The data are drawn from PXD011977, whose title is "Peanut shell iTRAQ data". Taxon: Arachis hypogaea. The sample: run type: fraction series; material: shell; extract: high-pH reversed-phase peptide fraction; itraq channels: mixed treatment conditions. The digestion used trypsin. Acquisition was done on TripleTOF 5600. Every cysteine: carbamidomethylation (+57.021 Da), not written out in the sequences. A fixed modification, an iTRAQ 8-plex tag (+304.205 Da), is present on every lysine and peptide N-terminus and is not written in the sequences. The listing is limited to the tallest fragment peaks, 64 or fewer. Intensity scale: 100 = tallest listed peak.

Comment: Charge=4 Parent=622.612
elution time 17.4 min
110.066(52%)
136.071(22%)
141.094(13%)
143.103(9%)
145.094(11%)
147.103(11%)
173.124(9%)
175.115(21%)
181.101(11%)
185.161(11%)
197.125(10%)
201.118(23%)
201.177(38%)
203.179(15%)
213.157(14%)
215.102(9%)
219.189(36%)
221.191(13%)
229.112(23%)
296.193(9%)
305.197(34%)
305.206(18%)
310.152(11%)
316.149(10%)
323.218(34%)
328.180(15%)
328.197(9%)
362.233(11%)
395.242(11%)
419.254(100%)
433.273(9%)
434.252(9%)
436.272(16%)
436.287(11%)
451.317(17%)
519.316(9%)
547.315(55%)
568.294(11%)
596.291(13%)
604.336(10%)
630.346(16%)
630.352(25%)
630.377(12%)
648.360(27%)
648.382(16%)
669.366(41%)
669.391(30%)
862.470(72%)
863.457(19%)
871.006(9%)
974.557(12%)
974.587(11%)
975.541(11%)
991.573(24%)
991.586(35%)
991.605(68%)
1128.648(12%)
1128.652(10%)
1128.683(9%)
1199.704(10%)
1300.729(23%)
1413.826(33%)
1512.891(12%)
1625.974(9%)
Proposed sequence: NQVSEIVMKGNEVK (0.90)
Monoisotopic mass: 2486.4295 Da; Intensity explained: 25%; Backbone bonds with an ion: 6 of 13; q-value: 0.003; Source protein: Pollen Ole e 1 allergen and extensin family protein (Ahy_B08g093874, A0A444Y7G8); Residues: 105-118; Taxon: Arachis hypogaea; Neutral mass: 2486.419 Da; Order not shown by the fragments: V3-E5, M8-V13
Fragment annotation: b1 419.254; b5 862.470; b2 547.315; y7 1413.826; y1 451.317; y8 1512.891; b6 975.541; int VSE 316.149; a2 519.316; y9 1625.974